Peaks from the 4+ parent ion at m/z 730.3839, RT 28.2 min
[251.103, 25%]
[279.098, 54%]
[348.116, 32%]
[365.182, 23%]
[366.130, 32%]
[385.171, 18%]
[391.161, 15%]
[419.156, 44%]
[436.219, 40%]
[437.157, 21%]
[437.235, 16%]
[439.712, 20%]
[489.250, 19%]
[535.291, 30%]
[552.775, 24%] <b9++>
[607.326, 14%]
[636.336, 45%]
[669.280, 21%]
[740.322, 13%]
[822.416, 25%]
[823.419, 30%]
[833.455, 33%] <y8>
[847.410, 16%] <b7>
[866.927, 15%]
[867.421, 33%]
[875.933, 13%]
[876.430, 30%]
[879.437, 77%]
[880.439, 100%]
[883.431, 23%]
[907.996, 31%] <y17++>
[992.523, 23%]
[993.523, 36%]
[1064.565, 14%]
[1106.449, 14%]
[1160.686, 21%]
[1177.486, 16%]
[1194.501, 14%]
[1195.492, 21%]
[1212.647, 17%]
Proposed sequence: ARQESQFKEPSALEGLWKPYQGGALK
Confidence: 0.60
Neutral mass: 2917.506 Da

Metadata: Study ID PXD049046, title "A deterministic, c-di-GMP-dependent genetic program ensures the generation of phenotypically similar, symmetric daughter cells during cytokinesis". The sample under study is from Myxococcus xanthus. Digestion was done with trypsin. Fragment spectra were generated by HCD and measured on Orbitrap Exploris 480.